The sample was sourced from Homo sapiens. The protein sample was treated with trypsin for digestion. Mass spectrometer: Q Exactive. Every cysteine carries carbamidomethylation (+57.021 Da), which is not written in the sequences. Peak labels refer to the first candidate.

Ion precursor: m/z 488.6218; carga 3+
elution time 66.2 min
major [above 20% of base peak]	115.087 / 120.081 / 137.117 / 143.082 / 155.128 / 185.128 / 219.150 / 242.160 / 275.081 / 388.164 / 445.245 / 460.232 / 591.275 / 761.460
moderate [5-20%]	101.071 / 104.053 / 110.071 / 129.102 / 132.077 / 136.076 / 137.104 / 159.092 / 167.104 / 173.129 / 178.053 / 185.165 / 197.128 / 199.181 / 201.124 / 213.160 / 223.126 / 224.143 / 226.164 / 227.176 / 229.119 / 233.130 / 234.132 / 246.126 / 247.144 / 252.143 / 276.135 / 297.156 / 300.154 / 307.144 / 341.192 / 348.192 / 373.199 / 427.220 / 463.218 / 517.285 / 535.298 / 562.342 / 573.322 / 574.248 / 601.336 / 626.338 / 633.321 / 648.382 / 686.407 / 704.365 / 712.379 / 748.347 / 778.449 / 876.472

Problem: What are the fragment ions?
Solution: 104.05 is imm. M, 115.09 is a_2, 137.12 is y_1-H2O, 143.08 is b_2, 155.13 is y_1, 242.16 is y_2, 373.20 is y_3, 460.23 is y_4, 573.32 is y_5, 686.41 is y_6, 778.45 is b_8

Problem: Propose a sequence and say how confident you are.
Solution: AALDK(+8)ATVLLSMSK(+8)
P(correct): 99%

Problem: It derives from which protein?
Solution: Programmed cell death protein 4 (PDCD4, Q53EL6), residues 293 to 306.

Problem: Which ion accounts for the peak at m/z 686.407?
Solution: Assignment for m/z 686.407: y_6, i.e. the last 6 residues (LLSMSK), charge 1+.